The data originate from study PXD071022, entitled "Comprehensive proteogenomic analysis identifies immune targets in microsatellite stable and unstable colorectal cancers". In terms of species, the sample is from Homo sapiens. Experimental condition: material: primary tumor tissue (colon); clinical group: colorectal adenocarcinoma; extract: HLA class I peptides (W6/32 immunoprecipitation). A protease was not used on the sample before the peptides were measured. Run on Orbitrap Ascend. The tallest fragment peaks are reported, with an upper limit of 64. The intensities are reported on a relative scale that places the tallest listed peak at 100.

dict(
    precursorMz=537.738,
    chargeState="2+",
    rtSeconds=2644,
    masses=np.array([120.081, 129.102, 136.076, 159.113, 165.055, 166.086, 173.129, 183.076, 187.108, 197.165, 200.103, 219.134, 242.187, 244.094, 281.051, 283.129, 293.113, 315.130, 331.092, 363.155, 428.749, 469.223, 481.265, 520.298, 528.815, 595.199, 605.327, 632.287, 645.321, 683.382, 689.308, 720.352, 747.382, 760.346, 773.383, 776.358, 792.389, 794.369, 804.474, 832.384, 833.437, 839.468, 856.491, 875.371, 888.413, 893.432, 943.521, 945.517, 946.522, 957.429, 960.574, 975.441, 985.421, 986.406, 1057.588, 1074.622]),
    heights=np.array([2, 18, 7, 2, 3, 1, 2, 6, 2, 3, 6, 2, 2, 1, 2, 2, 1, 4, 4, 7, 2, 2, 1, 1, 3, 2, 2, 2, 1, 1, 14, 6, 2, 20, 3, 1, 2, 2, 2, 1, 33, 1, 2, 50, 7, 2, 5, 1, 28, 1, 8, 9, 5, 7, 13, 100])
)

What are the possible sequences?
1. AQDAGYRMY (confidence 99%)

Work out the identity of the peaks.
immonium Y at 136.076, b2-NH3 at 183.076, b2 at 200.103, internal DAG at 244.094, b3 at 315.130, y3 at 469.223, y4 at 632.287, y5 at 689.308, y6 at 760.346, y7 at 875.371, y8-H2O at 985.421, y8-NH3 at 986.406
Looks chimeric with: VSDSKQFTY (2+), giving b2 at 187.108, y2 at 283.129, b6 at 645.321, y6 at 773.383, b7 at 792.389, y7 at 888.413, b8 at 893.432, y8 at 975.441